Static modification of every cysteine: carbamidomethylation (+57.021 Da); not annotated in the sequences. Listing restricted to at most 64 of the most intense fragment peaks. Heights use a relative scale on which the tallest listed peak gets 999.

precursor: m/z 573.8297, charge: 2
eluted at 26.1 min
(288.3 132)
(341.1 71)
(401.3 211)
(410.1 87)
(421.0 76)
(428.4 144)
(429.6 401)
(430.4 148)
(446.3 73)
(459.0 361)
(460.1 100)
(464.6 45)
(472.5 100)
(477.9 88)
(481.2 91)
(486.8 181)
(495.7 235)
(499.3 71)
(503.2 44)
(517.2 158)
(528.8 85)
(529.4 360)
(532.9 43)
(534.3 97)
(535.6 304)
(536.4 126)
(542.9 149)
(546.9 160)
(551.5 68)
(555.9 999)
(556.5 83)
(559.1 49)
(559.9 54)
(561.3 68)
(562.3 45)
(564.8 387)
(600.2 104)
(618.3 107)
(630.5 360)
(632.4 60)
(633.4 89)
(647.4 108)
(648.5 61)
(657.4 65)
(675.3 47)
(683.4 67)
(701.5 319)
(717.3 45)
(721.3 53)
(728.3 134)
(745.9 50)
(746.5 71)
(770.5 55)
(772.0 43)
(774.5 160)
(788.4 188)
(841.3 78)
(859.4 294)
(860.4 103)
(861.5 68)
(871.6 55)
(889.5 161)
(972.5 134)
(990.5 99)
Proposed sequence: GVTTSATGALLR
How sure: 99%
Other candidates: none found
Mods: none
Bond coverage: 10 of 11
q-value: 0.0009
Taxon: Trypanosoma brucei
Observed mass: 1145.645 Da
What each peak is: [(288.3, "y2"), (401.3, "y3"), (472.5, "y4"), (529.4, "y5"), (630.5, "y6"), (701.5, "y7"), (788.4, "y8"), (889.5, "y9"), (990.5, "y10"), (495.7, "y10++"), (446.3, "b5"), (517.2, "b6"), (618.3, "b7"), (675.3, "b8"), (746.5, "b9"), (859.4, "b10"), (972.5, "b11"), (683.4, "y7-H2O"), (770.5, "y8-H2O"), (871.6, "y9-H2O"), (341.1, "b4-H2O"), (428.4, "b5-H2O"), (499.3, "b6-H2O"), (600.2, "b7-H2O"), (657.4, "b8-H2O"), (728.3, "b9-H2O"), (564.8, "p-H2O++"), (860.4, "b10 iso1")]

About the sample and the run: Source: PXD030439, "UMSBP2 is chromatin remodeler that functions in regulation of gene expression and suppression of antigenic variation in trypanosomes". Taxonomy: Trypanosoma brucei. Sample details: material: cell lysate; treatment: affinity pull-down with TbUMSBP2 bait; extract: high-salt eluate, SDS-PAGE gel band, tryptic digest. For digestion, trypsin was used. These are CID spectra acquired on LTQ Orbitrap. MS2 resolution: low (0.5 m/z tolerance).